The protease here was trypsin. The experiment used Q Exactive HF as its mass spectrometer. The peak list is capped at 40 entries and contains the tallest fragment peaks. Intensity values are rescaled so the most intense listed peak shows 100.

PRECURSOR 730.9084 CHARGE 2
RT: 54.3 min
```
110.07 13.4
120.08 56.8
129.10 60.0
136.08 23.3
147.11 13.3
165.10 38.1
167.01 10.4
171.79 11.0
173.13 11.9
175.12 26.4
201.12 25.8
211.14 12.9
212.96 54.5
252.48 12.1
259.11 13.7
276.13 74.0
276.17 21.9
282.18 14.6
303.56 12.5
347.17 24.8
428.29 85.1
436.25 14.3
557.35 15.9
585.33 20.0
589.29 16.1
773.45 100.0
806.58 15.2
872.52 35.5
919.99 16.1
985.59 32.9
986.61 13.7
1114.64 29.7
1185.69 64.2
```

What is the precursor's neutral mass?
Mass (neutral) 1459.802 Da, computed as (m/z − 1.00728) × 2.

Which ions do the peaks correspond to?
imm(F) (120.08); int(VT-CO) (173.13); y1 (175.12); int(VT) (201.12); b2-NH3 (259.11); b2 (276.13); b3 (347.17); b5 (589.29); y7 (773.45); y8 (872.52); y9 (985.59); y10 (1114.64); y11 (1185.69)

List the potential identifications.
FQAEIVPVTTTVR [0.99]

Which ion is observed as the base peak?
m/z 773.45 is identified as y7, representing the last 7 residues (PVTTTVR), charge 1+.

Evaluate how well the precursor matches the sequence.
m/z calculated: 730.9090. Resulting error: -0.8 ppm.

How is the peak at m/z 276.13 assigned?
m/z 276.13 = b2; the first 2 residues (FQ), charge 1+.